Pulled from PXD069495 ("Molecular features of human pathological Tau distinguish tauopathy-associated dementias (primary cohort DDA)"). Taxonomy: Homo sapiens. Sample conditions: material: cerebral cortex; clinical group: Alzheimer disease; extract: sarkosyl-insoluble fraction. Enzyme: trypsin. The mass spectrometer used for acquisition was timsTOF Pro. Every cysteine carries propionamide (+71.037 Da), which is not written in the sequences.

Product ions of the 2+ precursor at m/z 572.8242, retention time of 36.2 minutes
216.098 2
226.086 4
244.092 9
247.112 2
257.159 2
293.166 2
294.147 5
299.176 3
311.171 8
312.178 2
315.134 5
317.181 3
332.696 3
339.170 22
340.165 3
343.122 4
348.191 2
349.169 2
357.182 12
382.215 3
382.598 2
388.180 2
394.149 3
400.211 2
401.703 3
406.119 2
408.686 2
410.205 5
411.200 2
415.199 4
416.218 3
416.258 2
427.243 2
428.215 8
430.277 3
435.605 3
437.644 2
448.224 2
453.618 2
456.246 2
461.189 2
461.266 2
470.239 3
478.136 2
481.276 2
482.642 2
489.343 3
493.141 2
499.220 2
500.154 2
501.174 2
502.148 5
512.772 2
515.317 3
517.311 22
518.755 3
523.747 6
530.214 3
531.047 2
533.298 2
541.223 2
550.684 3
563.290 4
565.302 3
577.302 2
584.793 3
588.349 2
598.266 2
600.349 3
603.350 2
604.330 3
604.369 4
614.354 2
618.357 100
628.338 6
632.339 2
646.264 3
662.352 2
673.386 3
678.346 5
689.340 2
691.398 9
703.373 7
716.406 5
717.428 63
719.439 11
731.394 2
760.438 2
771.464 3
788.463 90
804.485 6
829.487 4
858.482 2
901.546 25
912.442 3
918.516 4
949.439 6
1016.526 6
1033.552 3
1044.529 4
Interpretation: ENIAVTSGVVR
Confidence in the match: 0.99
Elemental formula: C48H85N15O17
Calculated mass: 1143.6248 Da
Error: +7.9 ppm
Bonds covered: 6 of 10
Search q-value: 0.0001
Protein match: Gamma-synuclein (SNCG, O76070)
Protein positions: 86-96
Order taken from the database: E1-N2, G8-R11
Fragment annotation:
- a2, 216.098
- b2-H2O, 226.086
- b2, 244.092
- y2-NH3, 257.159
- b3-H2O, 339.170
- b3, 357.182
- b4-H2O, 410.205
- b4, 428.215
- y4, 430.277
- y5, 517.311
- y6-H2O, 600.349
- y6, 618.357
- b6, 628.338
- y7, 717.428
- y8, 788.463
- y9, 901.546